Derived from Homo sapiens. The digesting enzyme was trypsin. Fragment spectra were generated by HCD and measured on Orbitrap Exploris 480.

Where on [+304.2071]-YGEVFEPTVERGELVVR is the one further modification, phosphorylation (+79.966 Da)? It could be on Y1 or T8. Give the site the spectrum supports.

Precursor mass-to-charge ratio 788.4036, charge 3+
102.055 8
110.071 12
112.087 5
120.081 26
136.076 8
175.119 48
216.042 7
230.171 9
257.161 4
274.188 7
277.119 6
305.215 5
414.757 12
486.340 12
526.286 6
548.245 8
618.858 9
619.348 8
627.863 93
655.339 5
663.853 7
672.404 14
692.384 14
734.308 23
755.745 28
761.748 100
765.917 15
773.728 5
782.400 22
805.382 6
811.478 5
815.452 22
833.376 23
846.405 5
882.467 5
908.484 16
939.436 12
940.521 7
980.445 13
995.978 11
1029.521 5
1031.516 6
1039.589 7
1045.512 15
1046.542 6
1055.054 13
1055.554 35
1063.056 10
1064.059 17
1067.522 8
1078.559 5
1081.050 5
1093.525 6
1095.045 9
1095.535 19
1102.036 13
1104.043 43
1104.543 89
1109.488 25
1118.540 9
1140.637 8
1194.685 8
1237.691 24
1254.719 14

The answer is Y1, corresponding to [+304.2071]-Y[+79.9663]GEVFEPTVERGELVVR. The ions y_11^2 at 627.863, b_3 at 734.308 and b_6 at 1109.488 fit Y1 and not T8.

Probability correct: 99%
Interpreted peaks: 175.12 y_1 | 274.19 y_2 | 486.34 y_4 | 672.40 y_6 | 414.76 y_7^2 | 1254.72 y_11 | 627.86 y_11^2 | 692.38 y_12^2 | 765.92 y_13^2 | 815.45 y_14^2 | 908.48 y_16^2 | 548.25 b_1 | 734.31 b_3 | 833.38 b_4 | 980.45 b_5 | 1109.49 b_6 | 846.41 b_11^2 | 939.44 b_13^2 | 995.98 b_14^2 | 1045.51 b_15^2 | 1095.05 b_16^2 | 257.16 y_2-NH3 | 811.48 y_7-NH3 | 940.52 y_8-NH3 | 1039.59 y_9-NH3 | 1140.64 y_10-NH3 | 1237.69 y_11-NH3 | 618.86 y_11-H2O^2 | 619.35 y_11-NH3^2 | 805.38 a_4 | 755.75 prec-H3PO4^3 | 782.40 prec-H2O^3 | 277.12 int. FE | 102.06 imm. E | 112.09 imm. R-NH3 | 120.08 imm. F | 136.08 imm. Y | 216.04 imm. Y(ph) | 305.22 intact tag